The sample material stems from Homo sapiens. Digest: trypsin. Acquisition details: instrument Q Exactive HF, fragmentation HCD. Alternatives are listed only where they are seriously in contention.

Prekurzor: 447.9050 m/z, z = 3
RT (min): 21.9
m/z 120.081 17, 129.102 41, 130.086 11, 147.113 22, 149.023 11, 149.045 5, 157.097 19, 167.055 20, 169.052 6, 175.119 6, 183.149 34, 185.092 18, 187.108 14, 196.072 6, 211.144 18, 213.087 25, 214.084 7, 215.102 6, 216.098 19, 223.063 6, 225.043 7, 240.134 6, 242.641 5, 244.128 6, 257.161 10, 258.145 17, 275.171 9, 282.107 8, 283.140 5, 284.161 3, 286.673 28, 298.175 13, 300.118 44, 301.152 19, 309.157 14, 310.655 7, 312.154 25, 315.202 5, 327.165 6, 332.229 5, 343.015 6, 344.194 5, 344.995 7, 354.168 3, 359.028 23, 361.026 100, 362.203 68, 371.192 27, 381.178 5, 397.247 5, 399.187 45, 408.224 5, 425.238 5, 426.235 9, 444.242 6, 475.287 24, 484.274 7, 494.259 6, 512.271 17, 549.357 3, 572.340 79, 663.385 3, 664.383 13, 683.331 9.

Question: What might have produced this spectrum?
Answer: SPDVINGSPISQK
Conf.: 0.99

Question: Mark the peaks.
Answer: 129.102: y1-H2O; 130.086: y1-NH3; 147.113: y1; 157.097: a2; 183.149: internal PI-CO; 185.092: b2; 187.108: internal DV-CO; 211.144: internal PI; 213.087: internal PD; 215.102: internal DV; 216.098: internal SQ; 257.161: y2-H2O; 258.145: y2-NH3; 275.171: y2; 282.107: b3-H2O; 286.673: y5++; 298.175: internal SPI; 300.118: b3; 312.154: internal PDV; 344.194: y3-H2O; 362.203: y3; 371.192: a4; 381.178: b4-H2O; 399.187: b4; 425.238: internal PDVI; 426.235: internal PISQ; 475.287: y4; 484.274: a5; 494.259: b5-H2O; 512.271: b5; 572.340: y5; 683.331: b7